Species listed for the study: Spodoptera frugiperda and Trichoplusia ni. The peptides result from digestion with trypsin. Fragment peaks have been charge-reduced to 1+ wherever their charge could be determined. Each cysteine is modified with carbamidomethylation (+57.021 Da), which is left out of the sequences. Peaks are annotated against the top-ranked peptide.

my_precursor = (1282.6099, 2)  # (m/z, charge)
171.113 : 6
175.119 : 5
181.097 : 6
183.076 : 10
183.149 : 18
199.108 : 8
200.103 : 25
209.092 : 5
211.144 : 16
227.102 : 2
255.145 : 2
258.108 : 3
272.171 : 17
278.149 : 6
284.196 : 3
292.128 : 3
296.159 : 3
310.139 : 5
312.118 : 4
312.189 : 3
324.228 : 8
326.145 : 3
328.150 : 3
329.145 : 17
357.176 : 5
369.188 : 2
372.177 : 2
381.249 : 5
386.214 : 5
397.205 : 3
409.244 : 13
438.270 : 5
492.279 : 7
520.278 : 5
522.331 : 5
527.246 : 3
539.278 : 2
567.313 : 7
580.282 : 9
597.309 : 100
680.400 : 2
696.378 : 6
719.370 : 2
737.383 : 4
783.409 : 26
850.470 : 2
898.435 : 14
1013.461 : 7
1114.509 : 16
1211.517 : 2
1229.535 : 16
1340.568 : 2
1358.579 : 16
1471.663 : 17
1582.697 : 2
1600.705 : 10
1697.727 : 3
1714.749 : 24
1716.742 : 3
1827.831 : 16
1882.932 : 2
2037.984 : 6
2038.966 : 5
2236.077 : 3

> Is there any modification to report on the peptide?
Negative.

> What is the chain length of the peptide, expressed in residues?
Its length is 23 residues.

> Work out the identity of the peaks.
175.119 (y1 +R) | 272.171 (y2 +P) | 386.214 (y3 +N) | 597.309 (y5 +PN) | 696.378 (y6 +V) | 783.409 (y7 +S) | 898.435 (y8 +D) | 1013.461 (y9 +D) | 1114.509 (y10 +T) | 1229.535 (y11 +D) | 1358.579 (y12 +E) | 1471.663 (y13 +L) | 1600.705 (y14 +E) | 1714.749 (y15 +N) | 1827.831 (y16 +I) | 2037.984 (y18 +PI) | 2236.077 (y20 +PT) | 200.103 (b2 +AQ) | 329.145 (b3 +E) | 527.246 (b5 +PT) | 737.383 (b7 +PI) | 850.470 (b8 +I) | 255.145 (y2-NH3) | 369.188 (y3-NH3) | 580.282 (y5-NH3) | 1211.517 (y11-H2O) | 1340.568 (y12-H2O) | 1582.697 (y14-H2O) | 1697.727 (y15-NH3) | 183.076 (b2-NH3) | 312.118 (b3-NH3) | 719.370 (b7-H2O) | 171.113 (PT-CO internal) | 181.097 (PT-H2O internal) | 183.149 (PI-CO internal) | 199.108 (PT internal) | 209.092 (EP-H2O internal) | 211.144 (PI internal) | 227.102 (EP internal) | 258.108 (QE internal) | 278.149 (PTP-H2O internal) | 296.159 (PTP internal) | 310.139 (EPT-H2O internal) | 312.189 (TPI internal) | 324.228 (PII internal) | 326.145 (PNN internal) | 328.150 (EPT internal) | 357.176 (INE internal) | 372.177 (ELE internal) | 409.244 (PTPI internal) | 438.270 (PIIN internal) | 522.331 (PTPII internal) | 567.313 (PIINE internal) | 680.400 (PIINEL internal)

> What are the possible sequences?
AQEPTPIINELEDTDDSVPNNPR (99%)

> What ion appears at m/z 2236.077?
The ion y20 accounts for m/z 2236.077: the last 20 residues (PTPIINELEDTDDSVPNNPR), charge 1+.

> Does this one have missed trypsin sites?
Missed cleavages: none.

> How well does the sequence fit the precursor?
Against the calculated m/z of 1282.6092, the error is +0.6 ppm.